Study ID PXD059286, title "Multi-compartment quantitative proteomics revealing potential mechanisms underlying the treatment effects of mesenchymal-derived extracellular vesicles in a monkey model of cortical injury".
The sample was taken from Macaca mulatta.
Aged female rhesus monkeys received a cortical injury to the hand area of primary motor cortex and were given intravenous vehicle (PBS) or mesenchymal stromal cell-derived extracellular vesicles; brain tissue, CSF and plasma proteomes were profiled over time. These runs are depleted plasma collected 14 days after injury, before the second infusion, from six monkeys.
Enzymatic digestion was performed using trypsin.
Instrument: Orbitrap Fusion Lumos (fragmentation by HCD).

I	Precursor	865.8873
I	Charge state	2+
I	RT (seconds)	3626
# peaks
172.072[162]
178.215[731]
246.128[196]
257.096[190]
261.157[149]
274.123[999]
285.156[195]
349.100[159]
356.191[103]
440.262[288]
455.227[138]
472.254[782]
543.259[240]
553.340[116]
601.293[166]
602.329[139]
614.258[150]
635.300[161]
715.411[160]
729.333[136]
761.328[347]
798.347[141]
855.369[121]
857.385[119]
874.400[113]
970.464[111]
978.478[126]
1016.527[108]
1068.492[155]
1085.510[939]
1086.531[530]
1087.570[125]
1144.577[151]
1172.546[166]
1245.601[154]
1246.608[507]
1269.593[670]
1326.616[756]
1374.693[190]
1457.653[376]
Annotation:
b2	274.123
y9	1085.510
y4	472.254
y12	1326.616
y11	1269.593
y13	1457.653
y6	761.328
y9^2+	543.259
a2	246.128
y5	601.293
y10	1172.546
y11^2+	635.300
int(C[Carbamidomethyl]MG)	349.100
y9-NH3	1068.492
int(PNLC[Carbamidomethyl]E)	614.258
y2	261.157
y4-NH3	455.227
y13^2+	729.333
prec-NH3^2+	857.385
Ranking:
1) LC[Carbamidomethyl]MGPSPNLC[Carbamidomethyl]EPNNK | high
Modified residues: carbamidomethylation on C2 and carbamidomethylation on C10 | Chemical formula: C70H115N21O24S3 | Calculated monoisotopic mass: 1729.7586 Da | Bonds covered: 9 of 14 | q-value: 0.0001